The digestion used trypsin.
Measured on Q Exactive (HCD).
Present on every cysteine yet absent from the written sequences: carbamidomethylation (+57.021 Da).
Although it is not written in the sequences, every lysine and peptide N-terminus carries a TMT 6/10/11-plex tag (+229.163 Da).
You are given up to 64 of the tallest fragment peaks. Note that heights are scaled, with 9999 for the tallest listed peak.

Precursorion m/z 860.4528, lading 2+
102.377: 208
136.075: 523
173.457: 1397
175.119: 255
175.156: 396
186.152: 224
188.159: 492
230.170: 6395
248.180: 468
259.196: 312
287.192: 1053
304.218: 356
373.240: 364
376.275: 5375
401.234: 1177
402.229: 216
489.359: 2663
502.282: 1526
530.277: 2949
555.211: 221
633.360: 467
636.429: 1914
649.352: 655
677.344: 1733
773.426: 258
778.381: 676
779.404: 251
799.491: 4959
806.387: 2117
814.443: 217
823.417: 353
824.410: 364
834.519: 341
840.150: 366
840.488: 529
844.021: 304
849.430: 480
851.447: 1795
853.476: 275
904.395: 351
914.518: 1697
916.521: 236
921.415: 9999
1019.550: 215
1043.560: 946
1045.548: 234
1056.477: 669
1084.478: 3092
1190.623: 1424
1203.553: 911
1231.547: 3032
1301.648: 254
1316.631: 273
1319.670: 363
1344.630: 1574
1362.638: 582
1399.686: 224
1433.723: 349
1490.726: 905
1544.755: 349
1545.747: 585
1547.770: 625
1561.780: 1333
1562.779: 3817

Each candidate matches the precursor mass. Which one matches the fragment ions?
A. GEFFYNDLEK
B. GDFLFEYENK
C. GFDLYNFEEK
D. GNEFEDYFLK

Select D (GNEFEDYFLK).

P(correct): 99%
Fragment assignments:
136.08  Y immonium
230.17  intact tag
259.20  a1
287.19  b1
373.24  a2
376.28  y1
401.23  b2
489.36  y2
502.28  a3
530.28  b3
555.21  internal FEDY
636.43  y3
649.35  a4
677.34  b4
799.49  y4
806.39  b5
851.45  prec-H2O²⁺
904.40  b6-NH3
914.52  y5
921.42  b6
1043.56  y6
1056.48  a7
1084.48  b7
1190.62  y7
1203.55  a8
1231.55  b8
1316.63  a9
1319.67  y8
1344.63  b9
1433.72  y9